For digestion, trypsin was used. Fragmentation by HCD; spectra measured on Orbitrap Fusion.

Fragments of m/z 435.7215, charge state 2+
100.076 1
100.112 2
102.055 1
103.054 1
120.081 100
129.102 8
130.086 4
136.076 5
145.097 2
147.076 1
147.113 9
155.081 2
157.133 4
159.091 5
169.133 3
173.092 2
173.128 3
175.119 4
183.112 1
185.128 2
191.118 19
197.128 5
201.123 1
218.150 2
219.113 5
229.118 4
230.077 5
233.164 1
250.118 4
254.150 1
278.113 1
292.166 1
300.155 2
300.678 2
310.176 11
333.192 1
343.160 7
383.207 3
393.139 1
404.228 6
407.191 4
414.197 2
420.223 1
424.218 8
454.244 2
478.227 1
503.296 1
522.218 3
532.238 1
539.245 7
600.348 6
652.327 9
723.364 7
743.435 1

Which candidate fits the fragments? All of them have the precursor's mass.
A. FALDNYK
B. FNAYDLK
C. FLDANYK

A, i.e. FALDNYK. Matched b and y ions: 7 for A, 2 for B and 4 for C.

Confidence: 98%
Ions assigned:
y1: 147.113
y2: 310.176
y3: 424.218
y4: 539.245
y5: 652.327
y6: 723.364
b2: 219.113
y1-H2O: 129.102
y1-NH3: 130.086
y2-H2O: 292.166
y3-NH3: 407.191
y4-NH3: 522.218
a2: 191.118
int. AL-CO: 157.133
int. AL: 185.128
int. LD-CO: 201.123
int. LD: 229.118
int. DN: 230.077
int. NY-CO: 250.118
int. NY: 278.113
int. ALD: 300.155
int. LDN: 343.160
int. DNY: 393.139
int. ALDN: 414.197
F immonium: 120.081
Y immonium: 136.076